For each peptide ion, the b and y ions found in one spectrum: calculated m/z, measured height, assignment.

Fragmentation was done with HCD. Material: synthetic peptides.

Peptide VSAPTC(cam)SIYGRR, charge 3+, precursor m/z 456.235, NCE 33
175.119 13 y1
187.108 11 b2
376.214 2 y6++
388.242 2 y3
456.229 10 y7++
506.753 23 y8++
551.305 3 y4
555.280 92 y9++
590.798 51 y10++
634.314 100 y11++
664.389 1 y5
751.421 2 y6
911.452 2 y7
1012.499 1 y8

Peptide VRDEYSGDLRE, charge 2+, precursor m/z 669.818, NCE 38
256.177 8 b2
371.204 10 b3
417.246 100 y3
500.246 10 b4
663.310 7 b5
676.326 9 y6
839.389 8 y7
922.390 77 b8
968.432 5 y8
1083.459 13 y9

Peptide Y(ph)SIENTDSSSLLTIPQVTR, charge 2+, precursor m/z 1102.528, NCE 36
175.119 8 y1
276.167 4 y2
331.069 6 b2
375.235 3 y3
444.153 3 b3
503.294 2 y4
573.196 2 b4
600.346 100 y5
713.430 14 y6
814.478 20 y7
927.562 16 y8
1040.646 6 y9
1127.678 7 y10
1214.710 7 y11
1301.742 9 y12
1416.769 6 y13
1517.817 3 y14
1631.860 4 y15

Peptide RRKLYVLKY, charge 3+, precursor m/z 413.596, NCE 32
157.108 1 b2++
182.081 74 y1
221.156 2 b3++
310.176 13 y2
313.210 3 b2
359.230 21 b5++
408.764 69 b6++
465.306 100 b7++
529.353 92 b8++
554.389 2 b4
717.452 6 b5
816.520 14 b6
929.604 5 b7

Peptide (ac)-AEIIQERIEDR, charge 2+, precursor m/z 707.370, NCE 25
175.119 100 y1
243.098 14 b2
290.146 95 y2
344.690 17 y5++
356.182 35 b3
409.212 2 y6++
419.188 5 y3
469.266 16 b4
473.241 1 y7++
529.783 3 y8++
532.273 8 y4
586.325 58 y9++
650.846 4 y10++
688.374 11 y5
726.367 3 b6
882.468 4 b7
995.552 2 b8
1124.595 49 b9
1239.622 53 b10

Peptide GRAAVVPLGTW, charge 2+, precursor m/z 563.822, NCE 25
205.097 50 y1
306.145 21 y2
326.200 9 b7++
363.166 8 y3
382.742 3 b8++
411.253 10 b9++
455.272 12 b5
461.777 13 b10++
554.341 100 b6
573.303 59 y5
651.394 2 b7
672.372 8 y6
764.478 45 b8
821.499 36 b9
922.547 62 b10

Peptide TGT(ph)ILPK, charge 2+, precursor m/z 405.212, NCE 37
147.113 21 y1
159.076 11 b2
244.166 100 y2
340.090 6 b3
357.250 16 y3
470.334 4 y4

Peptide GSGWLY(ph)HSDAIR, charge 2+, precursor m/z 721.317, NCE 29
175.119 29 y1
288.203 5 y2
359.240 41 y3
388.162 20 b4
471.197 26 y7++
474.267 11 y4
501.246 12 b5
527.740 42 y8++
561.299 39 y5
620.779 41 y9++
649.290 63 y10++
692.806 18 y11++
698.358 77 y6
744.275 8 b6
881.334 13 b7
941.388 100 y7
968.366 3 b8
1054.472 88 y8
1083.393 17 b9
1154.430 9 b10
1240.551 2 y9
1267.514 13 b11

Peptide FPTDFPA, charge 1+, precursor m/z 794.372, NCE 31
187.108 50 y2
245.128 21 b2
334.176 15 y3
346.176 8 b3
461.203 100 b4
608.271 36 b5
647.304 10 y6

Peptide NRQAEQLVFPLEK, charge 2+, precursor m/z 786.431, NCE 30
147.113 13 y1
276.155 26 y2
389.239 4 y3
420.720 17 b7++
470.247 13 b4
486.292 100 y4
487.289 9 y8++
543.788 9 b9++
599.290 9 b5
633.361 39 y5
727.348 9 b6
732.429 4 y6
840.432 22 b7
939.501 61 b8
1086.569 100 b9
1296.706 13 b11
1425.749 13 b12

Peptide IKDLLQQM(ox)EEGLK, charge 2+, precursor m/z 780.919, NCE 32
147.113 47 y1
242.186 58 b2
260.197 11 y2
317.218 51 y3
357.213 100 b3
446.261 38 y4
470.297 55 b4
546.274 2 y9++
575.304 27 y5
583.381 27 b5
602.816 2 y10++
651.324 5 b11++
711.440 16 b6
722.339 39 y6
724.377 79 y12++
839.499 8 b7
850.398 43 y7
978.456 78 y8
986.534 5 b8
1091.540 70 y9
1115.577 6 b9
1204.624 30 y10
1244.619 7 b10
1301.641 15 b11
1319.651 99 y11
1414.725 5 b12
1447.746 4 y12

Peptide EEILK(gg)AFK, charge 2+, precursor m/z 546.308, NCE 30
147.113 30 y1
259.092 49 b2
294.181 30 y2
360.724 12 y5++
365.218 53 y3
372.177 12 b3
417.266 16 y6++
607.356 91 y4
720.440 100 y5
833.524 58 y6
945.504 1 b7
962.567 4 y7

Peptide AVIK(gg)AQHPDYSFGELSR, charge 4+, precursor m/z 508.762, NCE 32
171.113 26 b2
175.119 17 y1
188.121 5 y3++
262.151 44 y2
281.153 2 y5++
284.197 5 b3
354.687 3 y6++
375.235 80 y3
504.278 31 y4
526.335 3 b4
537.788 3 b9++
561.299 100 y5
585.775 2 y10++
597.372 1 b5
619.320 8 b10++
621.311 2 y15+++
654.334 5 y16+++
662.836 7 b11++
708.367 11 y6
725.430 2 b6
736.370 2 b12++
753.852 1 y13++
764.881 2 b13++
795.400 3 y7
862.489 6 b7
874.921 3 y14++
958.463 2 y8
1073.490 2 y9
1074.569 1 b9
1170.543 4 y10

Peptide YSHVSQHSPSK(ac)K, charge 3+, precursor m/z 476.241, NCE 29
147.113 7 y1
251.103 11 b2
251.155 11 y4++
294.671 6 y5++
317.218 13 y2
363.201 12 y6++
388.162 22 b3
404.250 14 y3
420.193 27 b7++
463.709 25 b8++
470.746 18 y8++
487.230 9 b4
501.303 100 y4
520.280 28 y9++
574.262 4 b5
588.335 46 y5
588.810 31 y10++
632.326 28 y11++
640.805 2 b11++
702.321 13 b6
725.394 8 y6
839.379 3 b7
926.411 2 b8
940.485 11 y8
1039.553 3 y9